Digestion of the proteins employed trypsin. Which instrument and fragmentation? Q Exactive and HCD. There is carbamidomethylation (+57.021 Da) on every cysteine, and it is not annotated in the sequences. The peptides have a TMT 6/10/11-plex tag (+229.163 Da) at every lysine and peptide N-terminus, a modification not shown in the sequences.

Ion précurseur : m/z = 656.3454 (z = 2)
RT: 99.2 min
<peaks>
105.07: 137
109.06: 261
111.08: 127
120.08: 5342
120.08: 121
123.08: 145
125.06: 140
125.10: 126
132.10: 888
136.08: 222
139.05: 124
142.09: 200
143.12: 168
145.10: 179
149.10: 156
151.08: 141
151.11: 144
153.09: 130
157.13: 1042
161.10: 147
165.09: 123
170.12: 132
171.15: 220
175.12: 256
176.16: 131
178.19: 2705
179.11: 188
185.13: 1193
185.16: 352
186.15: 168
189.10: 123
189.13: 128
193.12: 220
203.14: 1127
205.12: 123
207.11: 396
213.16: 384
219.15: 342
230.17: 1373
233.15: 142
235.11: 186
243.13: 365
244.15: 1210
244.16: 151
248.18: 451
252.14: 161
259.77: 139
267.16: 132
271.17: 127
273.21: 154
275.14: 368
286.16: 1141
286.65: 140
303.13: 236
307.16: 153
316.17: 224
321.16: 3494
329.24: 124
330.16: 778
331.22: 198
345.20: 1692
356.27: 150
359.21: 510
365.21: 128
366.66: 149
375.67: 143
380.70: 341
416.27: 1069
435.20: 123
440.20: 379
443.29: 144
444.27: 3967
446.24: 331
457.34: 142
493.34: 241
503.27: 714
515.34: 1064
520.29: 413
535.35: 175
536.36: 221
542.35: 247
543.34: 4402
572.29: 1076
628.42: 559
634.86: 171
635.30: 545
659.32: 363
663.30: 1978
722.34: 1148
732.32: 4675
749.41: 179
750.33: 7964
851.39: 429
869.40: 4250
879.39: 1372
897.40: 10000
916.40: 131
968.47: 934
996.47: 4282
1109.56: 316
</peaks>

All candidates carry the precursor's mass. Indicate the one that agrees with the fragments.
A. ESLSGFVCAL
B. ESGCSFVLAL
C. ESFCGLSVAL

Best fit: B
b and y ions matched in the spectrum: 5 for A, 10 for B and 5 for C.

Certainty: secure, 99%
Fragment annotation:
mz,ion
897.40,b(6)
750.33,b(5)
120.08,imm F
732.32,b(5)-H2O
996.47,b(7)
869.40,a(6)
663.30,b(4)
230.17,cleaved tag
879.39,b(6)-H2O
185.13,y(2)-H2O
722.34,a(5)
203.14,y(2)
968.47,a(7)
132.10,y(1)
503.27,b(3)
635.30,a(4)
359.21,b(1)
207.11,internal-SF-CO
213.16,internal-VL
185.16,internal-VL-CO
446.24,b(2)
1109.56,b(8)
331.22,a(1)
235.11,internal-SF